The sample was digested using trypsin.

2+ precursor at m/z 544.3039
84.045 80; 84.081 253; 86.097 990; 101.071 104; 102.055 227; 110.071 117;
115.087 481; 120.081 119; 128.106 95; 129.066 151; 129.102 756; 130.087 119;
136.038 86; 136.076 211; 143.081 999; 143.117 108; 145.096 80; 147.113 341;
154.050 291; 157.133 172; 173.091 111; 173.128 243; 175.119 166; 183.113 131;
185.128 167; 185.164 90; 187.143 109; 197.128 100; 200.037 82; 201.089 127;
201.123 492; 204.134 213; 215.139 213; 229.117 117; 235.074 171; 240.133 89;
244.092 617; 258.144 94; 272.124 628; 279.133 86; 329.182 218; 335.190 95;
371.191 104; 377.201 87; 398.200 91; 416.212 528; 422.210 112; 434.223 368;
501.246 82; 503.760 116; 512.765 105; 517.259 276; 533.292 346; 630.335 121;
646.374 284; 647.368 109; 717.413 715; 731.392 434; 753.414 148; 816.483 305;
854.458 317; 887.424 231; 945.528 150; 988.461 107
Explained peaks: 147.113 = y1, 377.201 = y3, 434.223 = y4, 533.292 = y5, 646.374 = y6, 717.413 = y7, 816.483 = y8, 945.528 = y9, 143.081 = b2, 272.124 = b3, 371.191 = b4, 129.102 = y1-H2O, 130.087 = y1-NH3, 258.144 = y2-H2O, 416.212 = y4-H2O, 115.087 = a2, 157.133 = int(AL-CO), 185.128 = int(AL), 201.123 = int(EV-CO), 229.117 = int(EV), 84.045 = immonium E-H2O, 84.081 = immonium K-NH3, 86.097 = immonium L/I, 102.055 = immonium E
Sequence: AAEVALVGTEK (0.99)
Modified residues: none
Elemental formula: C47H82N12O17
Calculated monoisotopic mass: 1086.5921 Da
Bonds covered: 8 of 10
Order not shown by the fragments: T9-E10